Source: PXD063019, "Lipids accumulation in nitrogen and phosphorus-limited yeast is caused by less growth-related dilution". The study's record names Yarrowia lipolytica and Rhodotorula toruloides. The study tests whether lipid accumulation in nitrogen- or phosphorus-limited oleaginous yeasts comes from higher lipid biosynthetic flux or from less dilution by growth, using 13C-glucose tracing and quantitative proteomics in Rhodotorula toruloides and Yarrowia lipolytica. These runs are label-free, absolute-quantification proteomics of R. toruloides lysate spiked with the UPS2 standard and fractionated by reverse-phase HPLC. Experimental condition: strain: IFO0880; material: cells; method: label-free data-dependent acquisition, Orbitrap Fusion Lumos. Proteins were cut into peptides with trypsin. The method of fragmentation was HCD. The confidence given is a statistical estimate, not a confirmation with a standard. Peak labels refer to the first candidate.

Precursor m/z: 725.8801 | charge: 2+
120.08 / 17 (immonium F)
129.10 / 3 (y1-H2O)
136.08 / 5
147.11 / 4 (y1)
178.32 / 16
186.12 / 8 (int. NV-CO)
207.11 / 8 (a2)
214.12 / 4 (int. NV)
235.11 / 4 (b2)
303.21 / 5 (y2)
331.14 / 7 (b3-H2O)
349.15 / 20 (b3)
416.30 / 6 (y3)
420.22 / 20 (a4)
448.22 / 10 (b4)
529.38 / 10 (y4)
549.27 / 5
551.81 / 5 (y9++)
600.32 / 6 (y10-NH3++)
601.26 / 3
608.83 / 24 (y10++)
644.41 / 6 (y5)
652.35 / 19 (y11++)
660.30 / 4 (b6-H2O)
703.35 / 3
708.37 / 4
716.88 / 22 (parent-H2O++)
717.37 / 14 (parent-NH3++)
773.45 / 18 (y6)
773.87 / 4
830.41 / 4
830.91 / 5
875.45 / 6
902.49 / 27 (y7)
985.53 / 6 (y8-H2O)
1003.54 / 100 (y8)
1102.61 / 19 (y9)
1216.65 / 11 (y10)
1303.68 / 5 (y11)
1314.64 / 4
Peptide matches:
#1 FSNVTEEDILRK (confidence 99%)
Modified residues: none
Molecular formula: C63H103N17O22
Error: -0.5 ppm
Explained intensity: 87%
Backbone bonds with an ion: 11 of 11
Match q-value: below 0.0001
Protein match: cytochrome-b5 reductase (FGENESH: predicted gene_7.5, A0A0K3CDE6)
Position in protein: 256-267
Measured neutral mass: 1449.746 Da
Termini: one end was not made by the enzyme